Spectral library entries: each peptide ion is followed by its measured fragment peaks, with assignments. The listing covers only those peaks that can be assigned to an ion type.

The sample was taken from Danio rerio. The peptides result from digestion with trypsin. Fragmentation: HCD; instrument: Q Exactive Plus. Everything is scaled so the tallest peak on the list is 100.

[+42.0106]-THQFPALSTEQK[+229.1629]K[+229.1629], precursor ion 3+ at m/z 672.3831
mass 101.071 rel_int 4 id imm Q
mass 102.055 rel_int 8 id imm E
mass 110.071 rel_int 78 id imm H
mass 120.080 rel_int 7 id imm F
mass 141.102 rel_int 5 id int(PA-28)
mass 169.096 rel_int 5 id int(PA)
mass 230.169 rel_int 49 id tag ion
mass 263.113 rel_int 19 id b2-18
mass 266.123 rel_int 16 id int(HQ)
mass 281.123 rel_int 26 id b2
mass 376.273 rel_int 24 id y1
mass 381.186 rel_int 6 id a3
mass 391.171 rel_int 3 id b3-18
mass 409.181 rel_int 52 id b3
mass 431.297 rel_int 4 id y3^2
mass 487.305 rel_int 5 id y4-17^2
mass 528.253 rel_int 4 id a4
mass 546.341 rel_int 5 id y5^2
mass 556.248 rel_int 15 id b4
mass 589.858 rel_int 10 id y6^2
mass 624.694 rel_int 7 id y12^3
mass 646.404 rel_int 8 id y7^2
mass 666.701 rel_int 5 id parent-17^3
mass 681.918 rel_int 8 id y8^2
mass 730.443 rel_int 100 id y9^2
mass 803.977 rel_int 37 id y10^2
mass 859.497 rel_int 7 id y11-17^2
mass 868.005 rel_int 13 id y11^2
mass 1178.705 rel_int 6 id y6
ID confidence: 99%

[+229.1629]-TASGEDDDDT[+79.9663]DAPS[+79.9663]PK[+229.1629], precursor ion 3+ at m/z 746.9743
mass 102.055 rel_int 3 id imm E
mass 230.170 rel_int 19 id tag ion
mass 231.061 rel_int 6 id int(DD)
mass 237.063 rel_int 4 id int(PS[+79.9663]-28)
mass 237.167 rel_int 10 id y2^2
mass 265.058 rel_int 27 id int(PS[+79.9663])
mass 271.678 rel_int 6 id y3-98^2
mass 320.204 rel_int 32 id y4-98^2
mass 331.217 rel_int 6 id b1
mass 346.088 rel_int 4 id int(DDD)
mass 369.193 rel_int 100 id y4^2
mass 376.275 rel_int 24 id y1
mass 402.254 rel_int 11 id b2
mass 404.711 rel_int 6 id y5^2
mass 473.327 rel_int 76 id y2
mass 489.286 rel_int 11 id b3
mass 542.349 rel_int 11 id y3-98
mass 546.308 rel_int 7 id b4
mass 639.401 rel_int 34 id y4-98
mass 640.329 rel_int 5 id y3
mass 647.354 rel_int 3 id a5
mass 675.350 rel_int 18 id b5
mass 737.378 rel_int 9 id y4
mass 790.375 rel_int 18 id b6
mass 905.402 rel_int 17 id b7
mass 1020.430 rel_int 16 id b8
mass 1135.457 rel_int 10 id b9
mass 1218.493 rel_int 5 id b10-98
mass 1333.521 rel_int 23 id b11-98
mass 1404.558 rel_int 21 id b12-98
mass 1431.495 rel_int 7 id b11
mass 1502.536 rel_int 6 id b12
ID confidence: 99%

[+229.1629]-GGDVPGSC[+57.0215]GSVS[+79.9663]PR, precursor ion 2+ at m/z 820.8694
mass 112.087 rel_int 2 id imm R-17
mass 175.118 rel_int 8 id y1
mass 230.169 rel_int 6 id tag ion
mass 255.144 rel_int 1 id y2-17
mass 272.171 rel_int 22 id y2
mass 287.190 rel_int 1 id b1
mass 459.238 rel_int 19 id b3
mass 558.306 rel_int 8 id b4
mass 771.416 rel_int 3 id a7
mass 771.876 rel_int 100 id parent-98^2
mass 799.408 rel_int 1 id b7
mass 811.856 rel_int 1 id parent-18^2
mass 985.448 rel_int 6 id y10-98
mass 1084.517 rel_int 6 id y11-98
mass 1103.497 rel_int 2 id b10
mass 1271.585 rel_int 7 id b12-98
ID confidence: 98%

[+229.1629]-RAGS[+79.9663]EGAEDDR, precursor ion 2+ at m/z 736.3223
mass 112.087 rel_int 2 id imm R-17
mass 175.118 rel_int 14 id y1
mass 273.118 rel_int 1 id y2-17
mass 290.145 rel_int 18 id y2
mass 386.269 rel_int 2 id b1
mass 405.171 rel_int 1 id y3
mass 583.349 rel_int 2 id b4-98
mass 600.275 rel_int 2 id b10-98^2
mass 662.271 rel_int 3 id y6
mass 687.331 rel_int 100 id parent-98^2
mass 712.390 rel_int 2 id b5-98
mass 727.812 rel_int 1 id parent-17^2
mass 791.315 rel_int 2 id y7
mass 988.392 rel_int 1 id y10-98
mass 1084.519 rel_int 8 id b9-98
mass 1182.503 rel_int 2 id b9
mass 1199.543 rel_int 6 id b10-98
ID confidence: 99%